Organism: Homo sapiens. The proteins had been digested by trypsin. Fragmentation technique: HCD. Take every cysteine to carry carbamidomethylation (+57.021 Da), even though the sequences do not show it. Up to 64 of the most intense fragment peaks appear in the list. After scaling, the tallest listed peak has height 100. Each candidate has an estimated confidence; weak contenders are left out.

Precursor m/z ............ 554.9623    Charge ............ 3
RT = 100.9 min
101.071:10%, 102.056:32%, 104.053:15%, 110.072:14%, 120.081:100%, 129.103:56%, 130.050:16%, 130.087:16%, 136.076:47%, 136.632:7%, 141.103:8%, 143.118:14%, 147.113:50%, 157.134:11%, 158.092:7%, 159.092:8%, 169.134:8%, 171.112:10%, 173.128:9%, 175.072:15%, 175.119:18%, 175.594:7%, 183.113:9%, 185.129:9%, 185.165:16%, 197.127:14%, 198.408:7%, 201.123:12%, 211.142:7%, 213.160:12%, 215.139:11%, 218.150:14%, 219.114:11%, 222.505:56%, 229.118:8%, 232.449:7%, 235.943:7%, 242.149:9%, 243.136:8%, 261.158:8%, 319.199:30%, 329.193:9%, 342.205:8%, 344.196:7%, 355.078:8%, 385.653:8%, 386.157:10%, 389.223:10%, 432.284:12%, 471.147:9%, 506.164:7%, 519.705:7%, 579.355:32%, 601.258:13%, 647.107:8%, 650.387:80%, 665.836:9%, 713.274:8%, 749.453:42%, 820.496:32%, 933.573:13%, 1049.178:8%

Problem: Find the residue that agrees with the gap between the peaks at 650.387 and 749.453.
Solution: The interval measures 99.066 and matches valine (V), residue mass 99.068.

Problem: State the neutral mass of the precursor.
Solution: Computed: 1661.865 Da. Method: (m/z − 1.00728) × 3.

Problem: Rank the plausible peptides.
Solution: DSNGNLELAVAFLTAK (prob. 99%)

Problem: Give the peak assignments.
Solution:
imm. E: 102.056
imm. F: 120.081
y1-H2O: 129.103
y1-NH3: 130.087
internal-AV-CO: 143.118
y1: 147.113
internal-LA-CO: 157.134
internal-AV: 171.112
a2: 175.072
internal-LA: 185.129
internal-LT-H2O: 197.127
y2-NH3: 201.123
internal-LT: 215.139
y2: 218.150
internal-AF: 219.114
internal-AVA: 242.149
internal-LE: 243.136
y3: 319.199
y4: 432.284
b5-NH3: 471.147
y5: 579.355
b6: 601.258
y6: 650.387
b7-NH3: 713.274
y7: 749.453
y8: 820.496
y9: 933.573

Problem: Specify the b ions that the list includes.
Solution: b6.

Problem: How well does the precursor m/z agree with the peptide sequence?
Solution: Calculated m/z: 554.9614; error: +1.6 ppm.

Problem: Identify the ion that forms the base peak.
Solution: The peak at m/z 120.081 belongs to imm. F, i.e. the immonium ion of phenylalanine.